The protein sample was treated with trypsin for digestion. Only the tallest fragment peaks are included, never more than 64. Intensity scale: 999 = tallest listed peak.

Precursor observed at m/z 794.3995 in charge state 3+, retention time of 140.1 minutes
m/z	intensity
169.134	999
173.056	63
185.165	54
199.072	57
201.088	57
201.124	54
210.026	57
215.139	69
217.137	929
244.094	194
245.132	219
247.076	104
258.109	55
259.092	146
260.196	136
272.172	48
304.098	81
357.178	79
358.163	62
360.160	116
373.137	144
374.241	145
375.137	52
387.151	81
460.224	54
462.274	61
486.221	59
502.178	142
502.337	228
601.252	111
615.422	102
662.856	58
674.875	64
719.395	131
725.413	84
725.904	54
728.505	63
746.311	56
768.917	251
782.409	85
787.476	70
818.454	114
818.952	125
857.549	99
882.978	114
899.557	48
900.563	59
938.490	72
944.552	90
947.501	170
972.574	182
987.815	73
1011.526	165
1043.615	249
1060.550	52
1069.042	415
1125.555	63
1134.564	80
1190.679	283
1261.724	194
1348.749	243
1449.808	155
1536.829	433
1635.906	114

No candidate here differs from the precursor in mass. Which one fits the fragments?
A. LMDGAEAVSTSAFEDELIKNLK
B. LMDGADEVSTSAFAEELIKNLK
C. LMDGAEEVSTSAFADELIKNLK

C - LMDGAEEVSTSAFADELIKNLK. Tally of matched b and y ions: 14 for A, 12 for B and 26 for C.

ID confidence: 99%
Interpreted peaks: 260.196 is y2 | 374.241 is y3 | 502.337 is y4 | 615.422 is y5 | 728.505 is y6 | 857.549 is y7 | 972.574 is y8 | 1043.615 is y9 | 1190.679 is y10 | 1261.724 is y11 | 1348.749 is y12 | 674.875 is y12++ | 1449.808 is y13 | 725.413 is y13++ | 1536.829 is y14 | 768.917 is y14++ | 1635.906 is y15 | 818.454 is y15++ | 882.978 is y16++ | 947.501 is y17++ | 1011.526 is y19++ | 1069.042 is y20++ | 1134.564 is y21++ | 245.132 is b2 | 360.160 is b3 | 746.311 is b7 | 938.490 is y17-H2O++ | 1125.555 is y21-H2O++ | 217.137 is a2 | 173.056 is internal DG | 201.088 is internal AE | 244.094 is internal DGA | 247.076 is internal MD | 258.109 is internal GAE | 259.092 is internal EE | 304.098 is internal MDG | 358.163 is internal EEV | 373.137 is internal DGAE | 375.137 is internal MDGA | 387.151 is internal GAEE | 818.952 is y15++ M+1